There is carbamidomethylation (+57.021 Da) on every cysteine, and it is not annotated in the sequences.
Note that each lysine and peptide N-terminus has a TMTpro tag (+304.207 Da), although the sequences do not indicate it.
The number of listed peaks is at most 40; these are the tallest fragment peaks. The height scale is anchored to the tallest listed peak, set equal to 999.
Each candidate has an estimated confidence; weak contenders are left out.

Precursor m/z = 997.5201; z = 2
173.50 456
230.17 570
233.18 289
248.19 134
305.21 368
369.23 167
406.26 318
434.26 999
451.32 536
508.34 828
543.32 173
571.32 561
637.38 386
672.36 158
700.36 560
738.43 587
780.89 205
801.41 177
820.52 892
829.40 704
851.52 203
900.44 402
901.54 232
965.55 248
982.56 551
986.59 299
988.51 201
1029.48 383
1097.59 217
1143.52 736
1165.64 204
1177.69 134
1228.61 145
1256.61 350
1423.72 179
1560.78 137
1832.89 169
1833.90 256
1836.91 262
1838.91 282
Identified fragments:
  451.32 y1
  508.34 y2
  637.38 y3
  738.43 y4
  851.52 y5
  965.55 y6
  1165.64 y8
  1423.72 y10
  1560.78 y11
  780.89 y11^2
  434.26 b1
  571.32 b2
  700.36 b3
  829.40 b4
  900.44 b5
  1029.48 b6
  1143.52 b7
  1256.61 b8
  406.26 a1
  543.32 a2
  672.36 a3
  801.41 a4
  1228.61 a8
  988.51 precursor-H2O^2
  305.21 cleaved tag
Proposed peptide: EHEEAENITEGK, 0.99
PTMs: only the fixed ones; Elemental formula: C72[13C]14H138N18[15N]4O31; Precursor error: +0.4 ppm; Bond coverage: 11 of 11; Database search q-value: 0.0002; Order not shown by the fragments: none

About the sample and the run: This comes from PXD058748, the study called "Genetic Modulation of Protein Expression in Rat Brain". The sample is from Rattus norvegicus. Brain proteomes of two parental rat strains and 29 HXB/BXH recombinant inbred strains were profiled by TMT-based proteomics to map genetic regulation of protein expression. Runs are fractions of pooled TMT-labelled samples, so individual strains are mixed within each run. Experimental condition: material: whole brain. For digestion, trypsin was used. Measured on Orbitrap Fusion (HCD).